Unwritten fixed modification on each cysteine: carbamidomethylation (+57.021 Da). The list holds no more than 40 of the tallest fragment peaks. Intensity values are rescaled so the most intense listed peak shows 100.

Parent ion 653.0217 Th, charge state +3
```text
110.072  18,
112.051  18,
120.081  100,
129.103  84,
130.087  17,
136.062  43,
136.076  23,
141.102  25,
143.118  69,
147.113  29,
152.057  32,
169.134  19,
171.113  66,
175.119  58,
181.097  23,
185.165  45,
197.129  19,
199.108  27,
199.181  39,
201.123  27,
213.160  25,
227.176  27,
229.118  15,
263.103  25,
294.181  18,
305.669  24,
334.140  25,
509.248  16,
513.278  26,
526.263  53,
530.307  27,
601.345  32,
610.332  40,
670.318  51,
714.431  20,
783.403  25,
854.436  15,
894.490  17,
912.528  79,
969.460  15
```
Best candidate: LVTASGGVCTVPTLAGAQVR (90%)
PTMs: only the fixed ones
Chemical formula: C83H145N25O27S
Bonds covered: 6 of 19
Residues whose order the peaks leave open: L1-V2, T3-V11, P12-T13, G16-V19
Fragment assignments: 175.119 -> y1; 185.165 -> a2; 213.160 -> b2; 513.278 -> y5-NH3; 530.307 -> y5; 601.345 -> y6; 714.431 -> y7; 912.528 -> y9

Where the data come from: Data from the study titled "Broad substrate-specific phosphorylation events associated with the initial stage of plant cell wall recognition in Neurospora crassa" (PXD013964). Taxon: Neurospora crassa. Peptides were generated by digestion with trypsin. The instrument in this experiment was Q Exactive.